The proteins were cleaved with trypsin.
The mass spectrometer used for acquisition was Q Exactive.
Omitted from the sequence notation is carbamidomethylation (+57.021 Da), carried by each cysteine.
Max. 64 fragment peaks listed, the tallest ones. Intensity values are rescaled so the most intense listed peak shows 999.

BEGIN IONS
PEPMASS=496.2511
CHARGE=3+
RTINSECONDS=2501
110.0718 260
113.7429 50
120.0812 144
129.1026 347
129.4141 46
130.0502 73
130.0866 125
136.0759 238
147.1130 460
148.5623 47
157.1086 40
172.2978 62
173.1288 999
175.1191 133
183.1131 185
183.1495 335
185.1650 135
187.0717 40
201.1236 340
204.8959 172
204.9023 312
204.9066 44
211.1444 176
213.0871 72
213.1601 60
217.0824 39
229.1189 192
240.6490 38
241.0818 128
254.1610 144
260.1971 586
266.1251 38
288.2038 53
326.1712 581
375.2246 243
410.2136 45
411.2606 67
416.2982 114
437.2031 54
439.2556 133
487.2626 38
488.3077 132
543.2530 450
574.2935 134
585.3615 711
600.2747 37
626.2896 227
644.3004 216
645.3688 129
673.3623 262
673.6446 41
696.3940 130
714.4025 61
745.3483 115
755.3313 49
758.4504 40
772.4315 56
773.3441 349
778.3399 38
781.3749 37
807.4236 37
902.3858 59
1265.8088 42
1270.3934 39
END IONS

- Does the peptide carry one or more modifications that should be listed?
  Modifications to report: none.

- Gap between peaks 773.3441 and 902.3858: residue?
  Here the gap is 129.0417, a match for glutamate (E) with its residue mass of 129.0426.

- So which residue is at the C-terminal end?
  K, lysine.

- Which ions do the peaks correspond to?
  y1-H2O+ at 129.1026 | y1-NH3+ at 130.0866 | y1+ at 147.1130 | b2+ at 254.1610 | y2+ at 260.1971 | int PID at 326.1712 | y3+ at 375.2246 | b4-H2O+ at 410.2136 | int PIDL at 439.2556 | y4+ at 488.3077 | b5+ at 543.2530 | y5+ at 585.3615 | b6-H2O+ at 626.2896 | b6+ at 644.3004 | y6-H2O+ at 696.3940 | y6+ at 714.4025 | a7+ at 745.3483 | b7-H2O+ at 755.3313 | b7+ at 773.3441 | b8+ at 902.3858

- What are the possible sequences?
  RPSSDTEEPIDLK - 0.99